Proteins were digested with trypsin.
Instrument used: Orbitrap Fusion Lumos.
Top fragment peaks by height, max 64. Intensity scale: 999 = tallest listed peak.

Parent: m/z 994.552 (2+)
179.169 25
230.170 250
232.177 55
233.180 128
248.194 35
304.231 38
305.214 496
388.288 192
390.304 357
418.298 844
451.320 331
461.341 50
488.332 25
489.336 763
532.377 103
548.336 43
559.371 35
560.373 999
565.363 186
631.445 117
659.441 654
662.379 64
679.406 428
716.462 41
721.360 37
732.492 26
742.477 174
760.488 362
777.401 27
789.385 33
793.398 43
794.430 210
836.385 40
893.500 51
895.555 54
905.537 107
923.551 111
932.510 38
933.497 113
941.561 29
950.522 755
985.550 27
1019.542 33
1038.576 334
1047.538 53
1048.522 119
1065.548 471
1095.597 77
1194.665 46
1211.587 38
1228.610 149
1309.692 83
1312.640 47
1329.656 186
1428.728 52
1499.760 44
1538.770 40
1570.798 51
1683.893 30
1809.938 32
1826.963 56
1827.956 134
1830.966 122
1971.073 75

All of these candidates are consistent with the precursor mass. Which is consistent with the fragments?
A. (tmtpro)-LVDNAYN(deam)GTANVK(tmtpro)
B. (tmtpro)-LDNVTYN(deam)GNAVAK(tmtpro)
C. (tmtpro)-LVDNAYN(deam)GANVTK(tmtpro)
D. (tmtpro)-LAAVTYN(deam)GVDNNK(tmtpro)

Answer: D ((tmtpro)-LAAVTYN(deam)GVDNNK(tmtpro)).

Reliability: secure, 99%
What each peak is:
305.214: tag ion
390.304: a(1)
418.298: b(1)
451.320: y(1)
461.341: a(2)
489.336: b(2)
532.377: a(3)
548.336: y(2)-NH3
560.373: b(3)
565.363: y(2)
631.445: a(4)
659.441: b(4)
662.379: y(3)-NH3
679.406: y(3)
732.492: a(5)
742.477: b(5)-H2O
760.488: b(5)
777.401: y(4)-NH3
794.430: y(4)
893.500: y(5)
895.555: a(6)
905.537: b(6)-H2O
923.551: b(6)
932.510: y(6)-H2O
933.497: y(6)-NH3
950.522: y(6)
985.550: parent-H2O^2+
1038.576: b(7)
1047.538: y(7)-H2O
1048.522: y(7)-NH3
1065.548: y(7)
1095.597: b(8)
1194.665: b(9)
1211.587: y(8)-NH3
1228.610: y(8)
1309.692: b(10)
1312.640: y(9)-NH3
1329.656: y(9)
1428.728: y(10)
1499.760: y(11)
1570.798: y(12)